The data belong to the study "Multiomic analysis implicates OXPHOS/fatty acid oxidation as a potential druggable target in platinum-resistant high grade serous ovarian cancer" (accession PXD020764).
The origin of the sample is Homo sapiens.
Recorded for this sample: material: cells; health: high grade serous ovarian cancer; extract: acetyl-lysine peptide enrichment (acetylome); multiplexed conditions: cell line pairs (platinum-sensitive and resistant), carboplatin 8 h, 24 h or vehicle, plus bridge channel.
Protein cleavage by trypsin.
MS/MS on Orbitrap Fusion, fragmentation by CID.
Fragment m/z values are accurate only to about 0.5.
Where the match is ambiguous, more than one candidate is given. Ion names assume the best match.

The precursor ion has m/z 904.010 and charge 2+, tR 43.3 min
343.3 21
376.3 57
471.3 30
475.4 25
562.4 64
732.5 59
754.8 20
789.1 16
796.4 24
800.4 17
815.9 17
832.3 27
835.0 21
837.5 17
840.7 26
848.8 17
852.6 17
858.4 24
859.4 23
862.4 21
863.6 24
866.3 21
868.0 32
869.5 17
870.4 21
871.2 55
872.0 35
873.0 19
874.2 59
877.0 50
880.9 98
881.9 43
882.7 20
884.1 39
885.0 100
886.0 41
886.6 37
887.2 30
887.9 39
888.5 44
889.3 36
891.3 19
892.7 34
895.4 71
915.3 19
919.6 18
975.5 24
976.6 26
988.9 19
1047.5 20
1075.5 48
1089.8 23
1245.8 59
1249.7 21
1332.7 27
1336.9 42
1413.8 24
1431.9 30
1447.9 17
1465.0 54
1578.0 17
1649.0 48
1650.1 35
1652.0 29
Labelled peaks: 895.4 (parent-H2O++); 562.4 (y3+); 1245.8 (b9+); 732.5 (y4+); 376.3 (y1+); 1465.0 (y11+); 1075.5 (b8+); 888.5 (y6+); 1336.9 (y10+); 471.3 (b2+); 1431.9 (b11+); 1332.7 (b10+); 832.3 (b5+); 976.6 (b7+); 475.4 (y2+); 975.5 (y7+); 1413.8 (b11-H2O+); 1089.8 (y8+); 343.3 (b1+); 1249.7 (y9+); 919.6 (b6+); 1447.9 (y11-NH3+)
Leading candidate: [+229.1629]-IQSC[+57.0215]NSGVK[+42.0106]SVK[+229.1629]
Probability correct: 99%
Molecular formula: C71[13C]8H137N19[15N]2O24S
Intensity explained: 38%
Cleavages seen: 11 of 11
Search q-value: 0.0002
Protein: PHD finger protein 3 (PHF3, Q92576)
Residues the ladder does not order: none